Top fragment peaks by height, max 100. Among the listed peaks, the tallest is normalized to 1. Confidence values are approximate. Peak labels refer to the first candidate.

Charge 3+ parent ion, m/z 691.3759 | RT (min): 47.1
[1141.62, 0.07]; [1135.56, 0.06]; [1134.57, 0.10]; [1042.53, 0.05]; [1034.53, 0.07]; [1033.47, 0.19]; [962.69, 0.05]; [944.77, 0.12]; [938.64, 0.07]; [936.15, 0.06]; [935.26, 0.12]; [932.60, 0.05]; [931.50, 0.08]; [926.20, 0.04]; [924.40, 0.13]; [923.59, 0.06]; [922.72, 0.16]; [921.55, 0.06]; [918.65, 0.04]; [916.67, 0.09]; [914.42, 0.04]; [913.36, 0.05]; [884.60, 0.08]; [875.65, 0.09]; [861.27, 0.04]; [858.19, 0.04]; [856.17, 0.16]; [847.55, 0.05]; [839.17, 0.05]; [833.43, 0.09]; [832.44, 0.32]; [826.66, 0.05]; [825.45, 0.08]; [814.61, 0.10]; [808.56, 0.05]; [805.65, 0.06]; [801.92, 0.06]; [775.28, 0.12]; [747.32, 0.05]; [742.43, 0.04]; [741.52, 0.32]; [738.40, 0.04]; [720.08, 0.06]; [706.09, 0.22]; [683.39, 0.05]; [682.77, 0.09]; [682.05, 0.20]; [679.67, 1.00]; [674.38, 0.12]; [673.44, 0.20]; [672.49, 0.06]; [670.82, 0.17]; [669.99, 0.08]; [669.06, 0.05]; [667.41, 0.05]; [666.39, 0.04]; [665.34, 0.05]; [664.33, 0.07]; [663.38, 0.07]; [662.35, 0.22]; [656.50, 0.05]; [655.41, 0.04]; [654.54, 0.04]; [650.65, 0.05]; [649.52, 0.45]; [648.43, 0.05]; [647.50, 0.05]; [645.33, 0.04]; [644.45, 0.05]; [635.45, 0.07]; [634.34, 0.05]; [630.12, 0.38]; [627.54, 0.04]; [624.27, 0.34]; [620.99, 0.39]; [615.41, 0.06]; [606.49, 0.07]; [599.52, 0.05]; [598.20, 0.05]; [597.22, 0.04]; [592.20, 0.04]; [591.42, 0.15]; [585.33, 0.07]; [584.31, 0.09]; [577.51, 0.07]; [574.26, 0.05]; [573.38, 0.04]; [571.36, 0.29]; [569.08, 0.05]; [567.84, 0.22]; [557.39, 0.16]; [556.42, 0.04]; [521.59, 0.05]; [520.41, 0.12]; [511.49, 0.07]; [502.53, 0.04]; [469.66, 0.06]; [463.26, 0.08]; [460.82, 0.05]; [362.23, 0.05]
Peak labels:
| m/z | ion |
|---|---|
| 362.23 | y4 |
| 463.26 | y5 |
| 571.36 | b11 2+ |
| 591.42 | y6 |
| 620.99 | b12 2+ |
| 630.12 | y19 3+ |
| 649.52 | b13 2+ |
| 662.35 | y7 |
| 663.38 | y7 13C |
| 706.09 | b14 2+ |
| 741.52 | b15 2+ |
| 775.28 | y8 |
| 832.44 | y9 |
| 833.43 | y9 13C |
| 856.17 | b17 2+ |
| 875.65 | b18-H2O 2+ |
| 884.60 | b18 2+ |
| 931.50 | y10 |
| 932.60 | y10 13C |
| 935.26 | b19 2+ |
| 944.77 | y19 2+ |
| 1042.53 | b10 |
| 1141.62 | b11 |
Potential peptides: {"AIPLAM[Oxidation]EGKDVVGIAQTGTGK": "99%"}
Modified residues: oxidation on M6 | Calculated mass: 2071.0983 Da | Mass error: +3.6 ppm | Share of listed intensity explained: 38% | Cleavages seen: 11 of 20 | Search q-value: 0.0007 | Residues the ladder does not order: A1-I2, P3-D10, G20-K21

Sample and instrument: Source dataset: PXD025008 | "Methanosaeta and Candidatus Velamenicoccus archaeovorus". Differential ultracentrifugation (10 000 S and 100 S), protein extraction, SDS-PAGE with 10 slices per lane, in-gel trypsin digestion, C18 ZipTip cleanup, Easy-nLC II nano-HPLC with LTQ Orbitrap Velos MS/MS. Recorded for this sample: run type: fraction series; organism: Methanosaeta and Candidatus Velamenicoccus archaeovorus (enrichment culture); material: cells; medium: methanogenic medium with limonene as carbon source; extract: 10 000 S pellet (10kS cells); fraction: gel slice 01. For digestion, trypsin was used. Spectra from LTQ Orbitrap Velos, fragmentation method CID. Expect fragment mass errors of up to 0.5 m/z.